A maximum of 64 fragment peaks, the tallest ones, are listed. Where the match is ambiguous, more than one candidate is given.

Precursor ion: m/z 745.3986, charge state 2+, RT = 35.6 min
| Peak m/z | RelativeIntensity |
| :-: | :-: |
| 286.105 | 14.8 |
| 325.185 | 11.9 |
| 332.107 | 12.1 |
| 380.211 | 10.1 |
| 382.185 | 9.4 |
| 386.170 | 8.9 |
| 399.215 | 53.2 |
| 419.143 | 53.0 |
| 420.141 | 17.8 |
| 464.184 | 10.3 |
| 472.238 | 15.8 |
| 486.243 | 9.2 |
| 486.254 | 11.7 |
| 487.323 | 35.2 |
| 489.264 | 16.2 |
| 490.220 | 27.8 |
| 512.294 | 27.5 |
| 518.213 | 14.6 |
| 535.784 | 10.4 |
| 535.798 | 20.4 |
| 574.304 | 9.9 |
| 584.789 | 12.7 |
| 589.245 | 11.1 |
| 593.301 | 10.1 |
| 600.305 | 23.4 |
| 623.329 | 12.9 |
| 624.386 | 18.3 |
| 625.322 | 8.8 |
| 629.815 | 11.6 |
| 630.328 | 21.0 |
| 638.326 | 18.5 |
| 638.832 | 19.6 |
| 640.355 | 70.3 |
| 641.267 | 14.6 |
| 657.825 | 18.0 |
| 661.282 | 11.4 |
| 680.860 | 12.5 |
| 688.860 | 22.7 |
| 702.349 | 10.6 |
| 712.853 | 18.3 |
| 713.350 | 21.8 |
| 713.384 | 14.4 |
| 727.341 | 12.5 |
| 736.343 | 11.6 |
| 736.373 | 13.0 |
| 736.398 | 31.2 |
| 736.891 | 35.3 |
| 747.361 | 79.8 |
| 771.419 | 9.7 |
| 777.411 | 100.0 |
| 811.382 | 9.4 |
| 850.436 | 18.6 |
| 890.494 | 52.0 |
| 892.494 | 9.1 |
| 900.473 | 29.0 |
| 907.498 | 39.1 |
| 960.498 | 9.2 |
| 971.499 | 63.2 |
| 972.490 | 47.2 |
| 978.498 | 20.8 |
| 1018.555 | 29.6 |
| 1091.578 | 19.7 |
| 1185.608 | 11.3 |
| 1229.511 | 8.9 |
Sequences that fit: {"LTQEQLHQLHSR": "very high"}
Molecular formula: C63H104N22O20 | Mass error: +2.0 ppm | Matched intensity: 45% | Backbone bonds with an ion: 9 of 11 | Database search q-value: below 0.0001 | From protein: Dynactin subunit 1 (DCTN1, Q14203) | Location: 1264-1275 | Organism: Homo sapiens | Measured neutral mass: 1488.783 Da
Assignments:
- b3-H2O, 325.185
- y6-H2O²⁺, 380.211
- y3-NH3, 382.185
- int QEQ, 386.170
- y3, 399.215
- b4, 472.238
- y4, 512.294
- y9²⁺, 574.304
- b5, 600.305
- y5-NH3, 623.329
- y10-NH3²⁺, 629.815
- y10²⁺, 638.326
- y10²⁺ iso1, 638.832
- y5, 640.355
- y11²⁺, 688.860
- b6, 713.384
- parent-H2O²⁺, 736.398
- parent-NH3²⁺, 736.891
- y6, 777.411
- b7, 850.436
- y7, 890.494
- b8-H2O, 960.498
- b8, 978.498
- y8, 1018.555
- b9, 1091.578

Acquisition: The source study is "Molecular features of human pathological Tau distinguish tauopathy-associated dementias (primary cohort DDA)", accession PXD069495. This one is from Homo sapiens. Conditions of this sample: material: cerebral cortex; clinical group: chronic traumatic encephalopathy; extract: sarkosyl-insoluble fraction. Proteins were cut into peptides with trypsin. The mass spectrometer was timsTOF Pro.